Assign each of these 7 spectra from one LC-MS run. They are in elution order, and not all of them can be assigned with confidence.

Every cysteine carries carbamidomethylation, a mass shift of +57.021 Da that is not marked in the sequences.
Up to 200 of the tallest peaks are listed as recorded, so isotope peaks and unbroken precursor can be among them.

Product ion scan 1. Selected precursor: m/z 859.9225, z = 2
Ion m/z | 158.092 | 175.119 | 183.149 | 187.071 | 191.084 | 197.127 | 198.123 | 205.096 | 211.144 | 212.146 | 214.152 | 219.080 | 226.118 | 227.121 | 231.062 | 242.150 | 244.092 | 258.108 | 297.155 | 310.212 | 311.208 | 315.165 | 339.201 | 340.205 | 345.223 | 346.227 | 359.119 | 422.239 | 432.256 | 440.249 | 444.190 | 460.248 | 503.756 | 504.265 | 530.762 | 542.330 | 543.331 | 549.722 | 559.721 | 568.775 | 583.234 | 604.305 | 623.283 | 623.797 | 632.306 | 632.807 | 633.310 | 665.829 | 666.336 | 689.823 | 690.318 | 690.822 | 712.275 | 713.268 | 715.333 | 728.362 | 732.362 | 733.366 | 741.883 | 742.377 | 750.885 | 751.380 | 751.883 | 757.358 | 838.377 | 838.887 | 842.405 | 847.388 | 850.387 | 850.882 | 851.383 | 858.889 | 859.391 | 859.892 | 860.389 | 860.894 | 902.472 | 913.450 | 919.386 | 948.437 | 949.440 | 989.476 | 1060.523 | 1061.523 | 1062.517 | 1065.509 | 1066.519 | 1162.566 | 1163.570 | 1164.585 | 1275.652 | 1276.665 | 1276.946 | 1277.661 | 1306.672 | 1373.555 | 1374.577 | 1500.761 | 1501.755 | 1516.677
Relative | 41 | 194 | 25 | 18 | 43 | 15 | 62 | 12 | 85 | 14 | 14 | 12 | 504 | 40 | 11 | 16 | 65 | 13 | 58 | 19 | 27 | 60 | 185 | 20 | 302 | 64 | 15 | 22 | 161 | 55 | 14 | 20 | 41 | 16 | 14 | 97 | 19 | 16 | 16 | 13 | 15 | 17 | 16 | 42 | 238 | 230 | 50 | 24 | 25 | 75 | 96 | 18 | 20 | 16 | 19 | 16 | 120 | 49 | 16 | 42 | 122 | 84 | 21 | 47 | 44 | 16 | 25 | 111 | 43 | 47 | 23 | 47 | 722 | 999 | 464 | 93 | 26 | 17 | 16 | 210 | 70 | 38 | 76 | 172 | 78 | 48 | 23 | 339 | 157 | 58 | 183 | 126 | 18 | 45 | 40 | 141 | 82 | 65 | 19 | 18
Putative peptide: no confident match

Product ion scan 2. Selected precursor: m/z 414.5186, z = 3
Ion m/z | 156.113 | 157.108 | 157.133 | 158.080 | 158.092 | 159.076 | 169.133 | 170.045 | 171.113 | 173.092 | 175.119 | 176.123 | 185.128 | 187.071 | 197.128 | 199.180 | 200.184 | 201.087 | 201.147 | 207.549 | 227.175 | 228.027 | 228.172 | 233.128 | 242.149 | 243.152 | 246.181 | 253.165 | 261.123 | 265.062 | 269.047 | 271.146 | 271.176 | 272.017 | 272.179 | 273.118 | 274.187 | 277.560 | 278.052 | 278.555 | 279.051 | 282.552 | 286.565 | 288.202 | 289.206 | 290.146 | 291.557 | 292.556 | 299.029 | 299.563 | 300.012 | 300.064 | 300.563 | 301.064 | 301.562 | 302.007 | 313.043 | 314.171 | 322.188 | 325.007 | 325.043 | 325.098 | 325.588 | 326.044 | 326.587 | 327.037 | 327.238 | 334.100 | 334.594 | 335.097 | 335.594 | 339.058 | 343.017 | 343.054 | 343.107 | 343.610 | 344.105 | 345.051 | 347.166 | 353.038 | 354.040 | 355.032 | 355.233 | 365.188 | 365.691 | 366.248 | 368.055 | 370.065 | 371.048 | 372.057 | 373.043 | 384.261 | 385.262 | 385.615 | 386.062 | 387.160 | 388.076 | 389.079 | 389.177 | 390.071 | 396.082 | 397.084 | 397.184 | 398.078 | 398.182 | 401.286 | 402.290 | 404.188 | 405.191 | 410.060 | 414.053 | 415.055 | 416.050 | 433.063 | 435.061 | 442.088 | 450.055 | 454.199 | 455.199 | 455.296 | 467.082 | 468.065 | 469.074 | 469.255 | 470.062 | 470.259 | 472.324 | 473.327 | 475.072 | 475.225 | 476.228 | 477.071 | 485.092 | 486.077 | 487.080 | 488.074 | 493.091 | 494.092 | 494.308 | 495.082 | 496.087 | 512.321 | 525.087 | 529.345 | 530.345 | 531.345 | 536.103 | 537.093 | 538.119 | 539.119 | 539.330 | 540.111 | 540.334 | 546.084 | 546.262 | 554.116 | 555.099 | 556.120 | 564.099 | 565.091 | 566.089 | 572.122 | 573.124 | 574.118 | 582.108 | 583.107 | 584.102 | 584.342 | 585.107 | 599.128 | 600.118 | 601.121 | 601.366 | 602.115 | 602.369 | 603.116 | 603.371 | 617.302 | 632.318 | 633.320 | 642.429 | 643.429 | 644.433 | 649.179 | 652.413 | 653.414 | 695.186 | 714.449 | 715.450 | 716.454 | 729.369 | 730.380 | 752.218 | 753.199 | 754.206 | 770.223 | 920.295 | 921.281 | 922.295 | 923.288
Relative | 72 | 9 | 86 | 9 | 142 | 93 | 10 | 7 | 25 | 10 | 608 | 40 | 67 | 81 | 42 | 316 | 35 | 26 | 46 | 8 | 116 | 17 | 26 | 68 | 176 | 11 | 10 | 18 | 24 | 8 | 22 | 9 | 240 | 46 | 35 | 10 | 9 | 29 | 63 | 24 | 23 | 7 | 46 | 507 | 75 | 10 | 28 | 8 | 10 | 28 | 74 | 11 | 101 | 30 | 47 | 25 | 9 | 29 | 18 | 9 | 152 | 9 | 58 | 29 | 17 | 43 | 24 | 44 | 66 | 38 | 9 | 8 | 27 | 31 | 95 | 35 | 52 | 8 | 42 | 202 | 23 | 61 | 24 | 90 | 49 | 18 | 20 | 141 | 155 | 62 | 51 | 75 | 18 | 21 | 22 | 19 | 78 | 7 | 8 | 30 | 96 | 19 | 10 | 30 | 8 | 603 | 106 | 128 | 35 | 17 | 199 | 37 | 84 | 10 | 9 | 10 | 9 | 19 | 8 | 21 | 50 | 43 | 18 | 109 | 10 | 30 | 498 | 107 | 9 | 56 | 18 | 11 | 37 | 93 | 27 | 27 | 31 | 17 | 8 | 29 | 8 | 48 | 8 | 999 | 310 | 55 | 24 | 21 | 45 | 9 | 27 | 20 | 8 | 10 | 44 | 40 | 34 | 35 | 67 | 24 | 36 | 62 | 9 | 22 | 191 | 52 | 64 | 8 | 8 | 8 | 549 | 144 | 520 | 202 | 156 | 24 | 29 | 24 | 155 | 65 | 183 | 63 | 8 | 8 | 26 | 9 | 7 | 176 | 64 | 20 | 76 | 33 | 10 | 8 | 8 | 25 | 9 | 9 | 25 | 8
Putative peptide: no reliable match

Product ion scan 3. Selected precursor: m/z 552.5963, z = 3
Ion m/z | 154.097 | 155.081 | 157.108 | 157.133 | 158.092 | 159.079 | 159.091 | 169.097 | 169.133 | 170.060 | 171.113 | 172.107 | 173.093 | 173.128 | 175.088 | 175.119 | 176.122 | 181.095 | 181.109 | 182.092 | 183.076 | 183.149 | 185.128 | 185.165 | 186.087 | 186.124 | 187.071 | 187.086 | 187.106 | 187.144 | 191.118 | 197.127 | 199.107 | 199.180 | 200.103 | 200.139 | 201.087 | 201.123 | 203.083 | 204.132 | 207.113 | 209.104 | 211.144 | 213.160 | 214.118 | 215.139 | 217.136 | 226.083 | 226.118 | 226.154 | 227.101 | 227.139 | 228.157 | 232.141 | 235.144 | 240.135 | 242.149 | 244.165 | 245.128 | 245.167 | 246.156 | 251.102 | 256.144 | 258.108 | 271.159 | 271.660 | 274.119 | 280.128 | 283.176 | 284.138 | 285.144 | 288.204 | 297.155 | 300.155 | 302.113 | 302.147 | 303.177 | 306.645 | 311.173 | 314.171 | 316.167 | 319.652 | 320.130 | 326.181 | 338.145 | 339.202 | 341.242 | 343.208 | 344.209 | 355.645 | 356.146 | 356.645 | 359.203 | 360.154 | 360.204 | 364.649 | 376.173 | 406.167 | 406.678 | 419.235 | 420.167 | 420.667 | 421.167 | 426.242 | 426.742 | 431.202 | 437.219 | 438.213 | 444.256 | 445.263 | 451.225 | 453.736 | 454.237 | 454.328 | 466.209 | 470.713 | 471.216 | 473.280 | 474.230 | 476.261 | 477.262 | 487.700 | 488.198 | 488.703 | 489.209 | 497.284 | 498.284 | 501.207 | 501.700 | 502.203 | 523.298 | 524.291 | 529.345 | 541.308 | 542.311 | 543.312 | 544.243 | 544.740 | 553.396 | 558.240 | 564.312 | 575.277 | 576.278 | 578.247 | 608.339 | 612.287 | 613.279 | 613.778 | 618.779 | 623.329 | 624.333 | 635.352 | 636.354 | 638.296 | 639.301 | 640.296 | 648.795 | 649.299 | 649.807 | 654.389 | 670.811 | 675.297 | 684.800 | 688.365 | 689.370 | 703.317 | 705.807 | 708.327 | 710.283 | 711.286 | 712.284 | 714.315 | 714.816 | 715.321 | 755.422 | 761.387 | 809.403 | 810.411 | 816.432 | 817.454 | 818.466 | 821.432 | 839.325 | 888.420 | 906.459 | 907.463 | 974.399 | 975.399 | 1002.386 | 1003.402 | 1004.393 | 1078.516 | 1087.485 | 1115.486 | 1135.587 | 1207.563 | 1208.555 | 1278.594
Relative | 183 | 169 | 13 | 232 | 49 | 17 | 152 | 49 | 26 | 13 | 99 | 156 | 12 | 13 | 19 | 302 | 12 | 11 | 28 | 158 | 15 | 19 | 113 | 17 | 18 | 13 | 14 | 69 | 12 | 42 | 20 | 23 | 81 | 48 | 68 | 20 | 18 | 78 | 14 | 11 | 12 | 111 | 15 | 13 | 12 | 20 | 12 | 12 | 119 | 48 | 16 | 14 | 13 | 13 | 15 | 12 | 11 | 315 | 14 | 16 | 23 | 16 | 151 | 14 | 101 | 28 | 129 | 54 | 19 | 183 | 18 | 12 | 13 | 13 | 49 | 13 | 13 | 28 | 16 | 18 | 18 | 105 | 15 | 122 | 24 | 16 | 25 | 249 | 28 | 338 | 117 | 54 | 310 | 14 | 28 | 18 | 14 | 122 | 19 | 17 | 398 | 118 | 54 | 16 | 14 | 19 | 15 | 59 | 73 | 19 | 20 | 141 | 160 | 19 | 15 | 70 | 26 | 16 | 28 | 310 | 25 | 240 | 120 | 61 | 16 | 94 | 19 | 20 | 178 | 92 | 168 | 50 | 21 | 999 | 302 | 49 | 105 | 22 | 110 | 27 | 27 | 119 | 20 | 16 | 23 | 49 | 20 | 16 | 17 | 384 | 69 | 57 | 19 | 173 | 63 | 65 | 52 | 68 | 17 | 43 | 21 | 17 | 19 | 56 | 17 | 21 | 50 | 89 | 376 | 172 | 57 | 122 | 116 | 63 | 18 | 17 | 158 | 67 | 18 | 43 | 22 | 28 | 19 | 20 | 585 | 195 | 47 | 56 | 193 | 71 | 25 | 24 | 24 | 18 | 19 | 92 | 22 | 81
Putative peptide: no reliable match

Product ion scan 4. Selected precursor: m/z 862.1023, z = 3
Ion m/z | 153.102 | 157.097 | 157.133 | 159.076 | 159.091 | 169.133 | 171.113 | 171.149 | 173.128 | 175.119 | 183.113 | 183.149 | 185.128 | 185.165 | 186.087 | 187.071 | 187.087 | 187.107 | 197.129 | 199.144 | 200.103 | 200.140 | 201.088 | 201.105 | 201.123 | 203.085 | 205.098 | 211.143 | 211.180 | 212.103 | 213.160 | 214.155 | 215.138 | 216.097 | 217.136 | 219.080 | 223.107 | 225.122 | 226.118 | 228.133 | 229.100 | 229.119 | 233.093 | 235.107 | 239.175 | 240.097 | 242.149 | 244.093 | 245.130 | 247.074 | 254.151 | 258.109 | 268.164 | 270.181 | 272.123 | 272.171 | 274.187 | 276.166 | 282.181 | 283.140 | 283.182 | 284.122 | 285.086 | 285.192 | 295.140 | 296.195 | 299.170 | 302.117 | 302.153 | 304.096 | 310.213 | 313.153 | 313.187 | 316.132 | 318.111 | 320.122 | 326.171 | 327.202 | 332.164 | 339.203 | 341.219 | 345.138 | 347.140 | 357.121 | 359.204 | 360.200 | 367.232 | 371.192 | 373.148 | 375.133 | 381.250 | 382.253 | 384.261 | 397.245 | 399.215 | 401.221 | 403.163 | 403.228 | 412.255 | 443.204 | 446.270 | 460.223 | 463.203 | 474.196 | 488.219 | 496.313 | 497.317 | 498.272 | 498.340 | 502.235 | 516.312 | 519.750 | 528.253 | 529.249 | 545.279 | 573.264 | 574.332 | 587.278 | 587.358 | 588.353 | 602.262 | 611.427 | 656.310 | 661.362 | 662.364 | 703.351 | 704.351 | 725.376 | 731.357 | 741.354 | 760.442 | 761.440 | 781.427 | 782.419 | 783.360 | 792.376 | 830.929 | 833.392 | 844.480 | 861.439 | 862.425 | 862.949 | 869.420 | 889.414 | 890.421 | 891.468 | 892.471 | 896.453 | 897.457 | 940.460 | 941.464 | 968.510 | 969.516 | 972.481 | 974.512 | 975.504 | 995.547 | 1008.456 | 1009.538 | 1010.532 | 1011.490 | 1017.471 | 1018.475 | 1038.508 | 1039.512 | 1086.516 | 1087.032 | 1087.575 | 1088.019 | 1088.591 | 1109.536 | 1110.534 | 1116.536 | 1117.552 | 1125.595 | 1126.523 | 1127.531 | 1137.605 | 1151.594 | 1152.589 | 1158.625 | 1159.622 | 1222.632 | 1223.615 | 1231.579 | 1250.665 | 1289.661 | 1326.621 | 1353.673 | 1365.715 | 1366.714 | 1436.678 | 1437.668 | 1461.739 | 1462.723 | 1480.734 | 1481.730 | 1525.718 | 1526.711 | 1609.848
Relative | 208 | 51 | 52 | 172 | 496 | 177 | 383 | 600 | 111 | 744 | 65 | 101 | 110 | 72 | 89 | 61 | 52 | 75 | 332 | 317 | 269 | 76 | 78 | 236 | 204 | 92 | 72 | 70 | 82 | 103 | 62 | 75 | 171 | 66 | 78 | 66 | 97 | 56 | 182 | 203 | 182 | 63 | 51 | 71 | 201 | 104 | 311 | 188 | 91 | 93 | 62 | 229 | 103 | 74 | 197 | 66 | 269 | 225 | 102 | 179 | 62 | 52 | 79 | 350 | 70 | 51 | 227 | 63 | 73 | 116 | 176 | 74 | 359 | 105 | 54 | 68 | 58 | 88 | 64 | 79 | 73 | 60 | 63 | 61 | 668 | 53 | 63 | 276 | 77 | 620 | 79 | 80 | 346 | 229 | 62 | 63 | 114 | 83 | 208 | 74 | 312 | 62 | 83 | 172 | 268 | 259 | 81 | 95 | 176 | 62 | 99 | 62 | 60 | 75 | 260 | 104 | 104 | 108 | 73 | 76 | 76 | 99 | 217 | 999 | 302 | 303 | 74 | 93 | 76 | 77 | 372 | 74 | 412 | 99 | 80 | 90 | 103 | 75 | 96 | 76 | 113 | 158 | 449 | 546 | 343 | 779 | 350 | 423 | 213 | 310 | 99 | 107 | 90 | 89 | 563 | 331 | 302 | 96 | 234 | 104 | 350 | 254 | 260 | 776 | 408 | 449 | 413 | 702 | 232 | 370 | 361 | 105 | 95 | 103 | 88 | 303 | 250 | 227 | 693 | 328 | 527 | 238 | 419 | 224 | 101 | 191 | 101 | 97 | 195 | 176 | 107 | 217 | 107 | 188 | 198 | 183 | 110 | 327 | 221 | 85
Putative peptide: no peptide assigned
Seems to contain ions of: ASMIALHGQEAWDAALAEQESIDAAGGVQESHR [z=4] - b(2) 159.08, y(1) 175.12, y(4) 528.25, y(5) 656.31, y(8) 869.42, y(9) 940.46, y(10) 1011.49, b(10) 1038.51, b(11) 1109.54, y(11) 1126.52

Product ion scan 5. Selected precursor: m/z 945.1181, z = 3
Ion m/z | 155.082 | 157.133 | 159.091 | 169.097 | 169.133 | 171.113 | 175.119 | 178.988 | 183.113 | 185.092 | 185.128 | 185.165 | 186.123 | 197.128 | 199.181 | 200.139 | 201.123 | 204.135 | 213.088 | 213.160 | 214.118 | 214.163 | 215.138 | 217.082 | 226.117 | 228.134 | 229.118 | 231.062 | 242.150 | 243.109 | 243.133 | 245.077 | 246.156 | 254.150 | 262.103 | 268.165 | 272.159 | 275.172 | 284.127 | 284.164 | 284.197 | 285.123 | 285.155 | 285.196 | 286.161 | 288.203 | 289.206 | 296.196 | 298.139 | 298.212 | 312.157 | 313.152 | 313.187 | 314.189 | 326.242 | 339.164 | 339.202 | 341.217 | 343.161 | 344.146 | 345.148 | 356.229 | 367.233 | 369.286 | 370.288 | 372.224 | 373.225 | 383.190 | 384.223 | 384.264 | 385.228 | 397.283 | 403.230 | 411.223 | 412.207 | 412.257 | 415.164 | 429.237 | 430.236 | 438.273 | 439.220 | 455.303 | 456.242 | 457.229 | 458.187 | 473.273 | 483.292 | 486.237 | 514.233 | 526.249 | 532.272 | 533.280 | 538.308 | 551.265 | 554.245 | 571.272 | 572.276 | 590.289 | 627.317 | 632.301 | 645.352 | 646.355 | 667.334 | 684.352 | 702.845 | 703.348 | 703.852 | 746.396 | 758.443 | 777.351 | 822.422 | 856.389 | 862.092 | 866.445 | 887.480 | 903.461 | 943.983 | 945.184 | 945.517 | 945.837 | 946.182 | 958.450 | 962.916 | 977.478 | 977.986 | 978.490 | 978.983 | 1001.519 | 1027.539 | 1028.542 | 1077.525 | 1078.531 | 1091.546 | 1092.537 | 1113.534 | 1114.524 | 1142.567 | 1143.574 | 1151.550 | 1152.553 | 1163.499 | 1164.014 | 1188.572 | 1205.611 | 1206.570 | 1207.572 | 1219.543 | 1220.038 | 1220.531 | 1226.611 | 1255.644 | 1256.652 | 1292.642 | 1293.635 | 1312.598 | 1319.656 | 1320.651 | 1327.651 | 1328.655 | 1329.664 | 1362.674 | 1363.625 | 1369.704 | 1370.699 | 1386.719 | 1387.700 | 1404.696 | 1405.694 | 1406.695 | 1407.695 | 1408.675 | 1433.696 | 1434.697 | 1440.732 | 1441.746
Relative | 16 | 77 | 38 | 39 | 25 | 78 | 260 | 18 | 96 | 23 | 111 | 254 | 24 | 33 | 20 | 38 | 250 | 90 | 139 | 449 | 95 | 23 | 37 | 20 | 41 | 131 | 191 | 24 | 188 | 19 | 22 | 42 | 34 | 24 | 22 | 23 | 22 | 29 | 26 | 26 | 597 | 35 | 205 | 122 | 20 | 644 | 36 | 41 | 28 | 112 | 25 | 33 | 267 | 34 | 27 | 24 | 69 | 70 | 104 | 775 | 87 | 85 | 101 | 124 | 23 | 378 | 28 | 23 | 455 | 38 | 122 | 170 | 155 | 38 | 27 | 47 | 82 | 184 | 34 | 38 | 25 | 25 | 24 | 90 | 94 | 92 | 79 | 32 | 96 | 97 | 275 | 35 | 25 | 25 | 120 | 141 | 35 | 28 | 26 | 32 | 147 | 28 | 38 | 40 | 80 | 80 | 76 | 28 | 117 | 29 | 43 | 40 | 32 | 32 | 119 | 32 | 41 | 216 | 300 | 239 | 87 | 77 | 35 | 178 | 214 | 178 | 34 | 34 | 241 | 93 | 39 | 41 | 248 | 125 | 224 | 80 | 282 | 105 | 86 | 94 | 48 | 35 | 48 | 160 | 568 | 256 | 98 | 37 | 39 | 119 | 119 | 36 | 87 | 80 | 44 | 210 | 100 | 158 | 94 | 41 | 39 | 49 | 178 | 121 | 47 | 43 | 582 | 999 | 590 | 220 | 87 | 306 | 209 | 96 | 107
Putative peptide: unidentified

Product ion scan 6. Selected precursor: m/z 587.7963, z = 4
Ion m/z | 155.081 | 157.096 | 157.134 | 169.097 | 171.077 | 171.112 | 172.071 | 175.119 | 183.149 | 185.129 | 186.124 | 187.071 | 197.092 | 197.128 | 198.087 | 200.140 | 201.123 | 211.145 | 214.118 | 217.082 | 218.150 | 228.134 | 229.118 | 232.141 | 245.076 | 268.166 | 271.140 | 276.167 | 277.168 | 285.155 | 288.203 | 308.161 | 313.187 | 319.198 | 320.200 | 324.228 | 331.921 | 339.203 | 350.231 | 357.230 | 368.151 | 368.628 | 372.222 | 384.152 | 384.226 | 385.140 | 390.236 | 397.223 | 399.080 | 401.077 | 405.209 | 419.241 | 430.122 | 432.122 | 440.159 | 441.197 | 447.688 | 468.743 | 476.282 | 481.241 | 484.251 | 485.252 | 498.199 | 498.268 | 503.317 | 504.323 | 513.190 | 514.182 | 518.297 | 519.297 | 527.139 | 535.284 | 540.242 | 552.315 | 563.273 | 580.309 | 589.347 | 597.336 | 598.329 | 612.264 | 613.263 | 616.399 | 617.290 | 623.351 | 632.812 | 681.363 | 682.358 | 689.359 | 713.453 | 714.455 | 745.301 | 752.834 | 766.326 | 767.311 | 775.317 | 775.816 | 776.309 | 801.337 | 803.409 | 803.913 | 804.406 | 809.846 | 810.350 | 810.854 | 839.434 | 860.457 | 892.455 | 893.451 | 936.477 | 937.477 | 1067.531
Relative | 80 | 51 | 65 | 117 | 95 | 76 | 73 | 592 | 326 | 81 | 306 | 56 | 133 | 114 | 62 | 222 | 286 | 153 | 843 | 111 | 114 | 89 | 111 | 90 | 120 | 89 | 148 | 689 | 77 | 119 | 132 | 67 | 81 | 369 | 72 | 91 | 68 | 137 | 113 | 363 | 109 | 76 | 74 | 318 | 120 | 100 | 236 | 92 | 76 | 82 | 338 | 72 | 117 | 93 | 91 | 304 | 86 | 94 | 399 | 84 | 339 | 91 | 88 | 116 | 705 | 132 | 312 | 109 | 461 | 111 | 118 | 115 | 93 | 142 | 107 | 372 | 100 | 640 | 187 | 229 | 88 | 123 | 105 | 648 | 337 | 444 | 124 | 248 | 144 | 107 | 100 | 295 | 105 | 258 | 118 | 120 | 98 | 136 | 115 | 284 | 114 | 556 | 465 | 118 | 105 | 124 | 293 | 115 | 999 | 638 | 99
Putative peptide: no reliable match

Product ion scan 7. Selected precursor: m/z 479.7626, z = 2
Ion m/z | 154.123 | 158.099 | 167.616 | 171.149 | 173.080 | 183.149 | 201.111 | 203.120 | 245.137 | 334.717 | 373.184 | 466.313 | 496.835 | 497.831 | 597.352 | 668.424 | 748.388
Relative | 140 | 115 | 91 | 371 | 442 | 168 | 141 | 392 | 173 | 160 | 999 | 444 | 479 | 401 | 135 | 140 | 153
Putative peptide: IPHPGPANR, probability 0.60
What each peak is:
m/z 183.15: a(2)
m/z 748.39: y(7)

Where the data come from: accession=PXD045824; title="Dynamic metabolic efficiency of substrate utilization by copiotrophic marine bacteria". Organisms in this study: Alteromonas macleodii and Ruegeria pomeroyi DSS-3. Experimental condition: strain: DSS-3; material: cells; medium: acetate. Digest: trypsin. The mass spectrometer used for acquisition was Orbitrap Fusion.